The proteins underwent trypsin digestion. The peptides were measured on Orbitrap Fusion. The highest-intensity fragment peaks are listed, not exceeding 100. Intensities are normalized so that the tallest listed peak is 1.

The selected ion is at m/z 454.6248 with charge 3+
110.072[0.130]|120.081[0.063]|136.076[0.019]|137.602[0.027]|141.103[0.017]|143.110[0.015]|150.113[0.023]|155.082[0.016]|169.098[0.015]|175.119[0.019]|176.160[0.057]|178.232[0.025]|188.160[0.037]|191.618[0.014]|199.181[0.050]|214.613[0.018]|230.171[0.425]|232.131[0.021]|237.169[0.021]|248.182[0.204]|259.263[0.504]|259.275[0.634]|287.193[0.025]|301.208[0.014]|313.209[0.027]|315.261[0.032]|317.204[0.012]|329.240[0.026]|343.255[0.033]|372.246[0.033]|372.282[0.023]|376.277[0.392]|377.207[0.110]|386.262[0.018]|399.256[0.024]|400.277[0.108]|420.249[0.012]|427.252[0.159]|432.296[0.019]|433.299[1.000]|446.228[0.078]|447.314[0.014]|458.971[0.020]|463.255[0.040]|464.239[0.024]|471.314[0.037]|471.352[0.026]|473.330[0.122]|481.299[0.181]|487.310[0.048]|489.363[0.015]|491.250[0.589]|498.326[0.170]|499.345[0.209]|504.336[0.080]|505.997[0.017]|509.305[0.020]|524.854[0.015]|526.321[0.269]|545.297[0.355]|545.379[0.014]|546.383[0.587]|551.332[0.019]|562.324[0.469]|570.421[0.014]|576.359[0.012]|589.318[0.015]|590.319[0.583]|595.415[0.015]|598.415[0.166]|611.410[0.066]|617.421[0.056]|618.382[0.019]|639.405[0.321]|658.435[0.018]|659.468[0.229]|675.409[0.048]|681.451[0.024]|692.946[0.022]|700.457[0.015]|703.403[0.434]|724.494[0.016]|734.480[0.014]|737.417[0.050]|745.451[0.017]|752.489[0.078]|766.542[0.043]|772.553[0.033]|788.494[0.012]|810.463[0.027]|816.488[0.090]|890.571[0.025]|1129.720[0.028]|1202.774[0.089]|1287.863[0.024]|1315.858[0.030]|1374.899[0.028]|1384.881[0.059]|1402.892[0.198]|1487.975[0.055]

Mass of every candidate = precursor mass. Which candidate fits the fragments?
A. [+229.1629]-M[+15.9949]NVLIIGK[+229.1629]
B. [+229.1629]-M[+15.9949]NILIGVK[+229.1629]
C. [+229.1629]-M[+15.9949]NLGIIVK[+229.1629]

A, namely [+229.1629]-M[+15.9949]NVLIIGK[+229.1629].

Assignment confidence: very high, 99%
Peak assignments: tag ion = 230.171 | y1 = 376.277 | b1 = 377.207 | b2-CH4SO = 427.252 | y2 = 433.299 | a2 = 463.255 | b2 = 491.250 | b3-CH4SO = 526.321 | y3 = 546.383 | a3 = 562.324 | b3 = 590.319 | b4-CH4SO = 639.405 | y4 = 659.468 | a4 = 675.409 | b4 = 703.403 | b5-CH4SO = 752.489 | y5 = 772.553 | a5 = 788.494 | b5 = 816.488
Looks chimeric with: [+229.1629]-GIVVM[+15.9949]LQK[+229.1629] (3+), giving b2 = 400.277 | b3 = 499.345 | y2 = 504.336 | b4 = 598.415 | y3 = 617.421 | b5 = 745.451